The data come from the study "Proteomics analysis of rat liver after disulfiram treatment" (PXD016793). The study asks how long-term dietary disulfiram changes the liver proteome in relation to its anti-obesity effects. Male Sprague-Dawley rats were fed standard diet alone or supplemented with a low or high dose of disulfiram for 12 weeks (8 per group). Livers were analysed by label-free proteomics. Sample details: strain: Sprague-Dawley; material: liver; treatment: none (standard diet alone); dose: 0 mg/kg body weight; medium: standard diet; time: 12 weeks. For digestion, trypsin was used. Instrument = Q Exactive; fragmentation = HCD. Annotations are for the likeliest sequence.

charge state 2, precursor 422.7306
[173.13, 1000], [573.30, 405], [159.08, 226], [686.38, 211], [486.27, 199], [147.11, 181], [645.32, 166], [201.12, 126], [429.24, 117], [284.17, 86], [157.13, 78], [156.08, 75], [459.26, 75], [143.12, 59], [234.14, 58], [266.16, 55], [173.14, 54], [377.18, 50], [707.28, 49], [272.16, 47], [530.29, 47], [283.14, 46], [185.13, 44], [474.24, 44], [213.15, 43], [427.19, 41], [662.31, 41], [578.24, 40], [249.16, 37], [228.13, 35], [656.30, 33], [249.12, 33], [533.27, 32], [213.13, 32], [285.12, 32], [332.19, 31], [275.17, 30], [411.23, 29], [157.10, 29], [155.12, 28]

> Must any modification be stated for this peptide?
No, there is none to report.

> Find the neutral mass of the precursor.
Multiplying (m/z − 1.00728) by 2 gives a neutral mass of 843.447 Da.

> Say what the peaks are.
  573.30 y6
  159.08 b2
  686.38 y7
  486.27 y5
  147.11 y1
  429.24 y4
  272.16 b3
  283.14 int PGQ
  332.19 y3
  275.17 y2
  411.23 y4-H2O

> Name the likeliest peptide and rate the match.
SALSGPGQK (confidence 99%)

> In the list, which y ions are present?
y1, y2, y3, y4, y5, y6 and y7.

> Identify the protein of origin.
Glucokinase regulatory protein (Gckr, Q07071), residues 603 to 611.